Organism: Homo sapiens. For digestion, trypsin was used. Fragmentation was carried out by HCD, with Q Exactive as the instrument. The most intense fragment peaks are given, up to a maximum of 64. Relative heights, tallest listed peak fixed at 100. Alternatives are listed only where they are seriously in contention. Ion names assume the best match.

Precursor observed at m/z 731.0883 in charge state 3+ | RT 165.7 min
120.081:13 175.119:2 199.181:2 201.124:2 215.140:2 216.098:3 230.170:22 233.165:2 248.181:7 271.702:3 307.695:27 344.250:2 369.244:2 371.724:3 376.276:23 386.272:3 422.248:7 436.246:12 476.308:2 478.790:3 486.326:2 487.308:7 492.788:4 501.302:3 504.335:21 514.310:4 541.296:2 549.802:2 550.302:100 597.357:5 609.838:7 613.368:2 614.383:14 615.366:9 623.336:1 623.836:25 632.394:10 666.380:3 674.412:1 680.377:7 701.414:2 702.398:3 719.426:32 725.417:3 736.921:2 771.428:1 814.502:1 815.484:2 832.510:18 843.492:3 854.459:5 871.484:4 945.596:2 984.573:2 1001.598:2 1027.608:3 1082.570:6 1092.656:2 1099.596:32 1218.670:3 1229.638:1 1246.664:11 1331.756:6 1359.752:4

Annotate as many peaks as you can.
m/z 376.276: y1+ +K(+229.16)
m/z 504.335: y2+ +Q
m/z 632.394: y3+ +Q
m/z 719.426: y4+ +S
m/z 832.510: y5+ +L
m/z 945.596: y6+ +I
m/z 1092.656: y7+ +F
m/z 725.417: y10++ +ELD
m/z 386.272: b1+ +(+229.16)-R
m/z 614.383: b3+ +LD
m/z 307.695: b3++
m/z 371.724: b4++ +Q
m/z 871.484: b5+ +E
m/z 436.246: b5++
m/z 984.573: b6+ +L
m/z 492.788: b6++
m/z 1099.596: b7+ +D
m/z 550.302: b7++
m/z 1246.664: b8+ +F
m/z 623.836: b8++
m/z 1359.752: b9+ +I
m/z 680.377: b9++
m/z 736.921: b10++ +L
m/z 486.326: y2-H2O+
m/z 487.308: y2-NH3+
m/z 615.366: y3-NH3+
m/z 701.414: y4-H2O+
m/z 702.398: y4-NH3+
m/z 814.502: y5-H2O+
m/z 815.484: y5-NH3+
m/z 597.357: b3-NH3+
m/z 854.459: b5-NH3+
m/z 1082.570: b7-NH3+
m/z 541.296: b7-H2O++
m/z 1229.638: b8-NH3+
m/z 771.428: b11-H2O++
m/z 843.492: a5+
m/z 1218.670: a8+
m/z 1331.756: a9+
m/z 201.124: int. LS
m/z 216.098: int. SQ
m/z 120.081: imm F
m/z 230.170: tag ion

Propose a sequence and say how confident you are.
#1 (+229.16)-RLDQELDFILSQQK(+229.16), firm, 99%

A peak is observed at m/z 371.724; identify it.
m/z 371.724 = b4++; the first 4 residues (RLDQ), charge 2+.

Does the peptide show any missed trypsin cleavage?
Missed sites: 1, after R1.

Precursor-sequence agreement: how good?
By calculation the m/z is 731.0877, which means an error of +0.8 ppm.